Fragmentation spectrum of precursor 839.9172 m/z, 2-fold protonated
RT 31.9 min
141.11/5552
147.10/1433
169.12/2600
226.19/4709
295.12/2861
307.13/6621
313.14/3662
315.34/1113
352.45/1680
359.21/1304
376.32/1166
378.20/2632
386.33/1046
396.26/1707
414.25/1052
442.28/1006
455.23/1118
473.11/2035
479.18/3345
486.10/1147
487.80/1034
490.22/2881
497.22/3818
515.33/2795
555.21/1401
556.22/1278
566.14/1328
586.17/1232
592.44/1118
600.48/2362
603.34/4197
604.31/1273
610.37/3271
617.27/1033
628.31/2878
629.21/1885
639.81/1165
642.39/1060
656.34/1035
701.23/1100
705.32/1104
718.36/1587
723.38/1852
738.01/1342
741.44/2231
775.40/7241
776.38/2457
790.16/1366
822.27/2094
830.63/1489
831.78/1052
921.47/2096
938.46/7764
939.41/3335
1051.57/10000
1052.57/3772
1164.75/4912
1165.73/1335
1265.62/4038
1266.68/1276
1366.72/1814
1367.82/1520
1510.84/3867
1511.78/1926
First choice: PAGSTTILYGDLNNDK
Reliability: 99%
Modifications: none
Chemical formula: C72H115N19O27
Mass error: -0.7 ppm
Cleavages seen: 13 of 15
Protein match: Glucanase (Ccel_1249, B8I0N0)
Cleavage: one end was not made by the enzyme
Order taken from the database: P1-A2, N14-D15
Peaks accounted for: 1051.57 = y9, 938.46 = y8, 775.40 = y7, 141.11 = a2, 1164.75 = y10, 226.19 = b3, 603.34 = y5, 1265.62 = y11, 1510.84 = y14, 497.22 = b6-H2O, 1052.57 = y9 M+1, 313.14 = b4, 939.41 = y8 M+1, 610.37 = b7-H2O, 490.22 = y4, 628.31 = b7, 295.12 = b4-H2O, 515.33 = b6, 169.12 = b2, 776.38 = y7 M+1, 741.44 = b8, 921.47 = y8-NH3, 1511.78 = y14 M+1, 723.38 = b8-H2O, 1366.72 = y12, 396.26 = b5-H2O, 718.36 = y6, 1367.82 = y12 M+1, 147.10 = y1, 1165.73 = y10 M+1, 359.21 = y3-NH3, 1266.68 = y11 M+1, 604.31 = y5 M+1, 376.32 = y3, 414.25 = b5, 386.33 = a5

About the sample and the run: Cell pellets lysed in SDS/DTT buffer at 60 °C, TCA/acetone precipitation, filter-aided sample preparation with Trypsin/LysC digestion; 2D-LC-MS/MS, label-free, on an Orbitrap instrument. Digest: trypsin. Which instrument and fragmentation? LTQ Orbitrap Elite and HCD. Fragment m/z values are accurate only to about 0.5.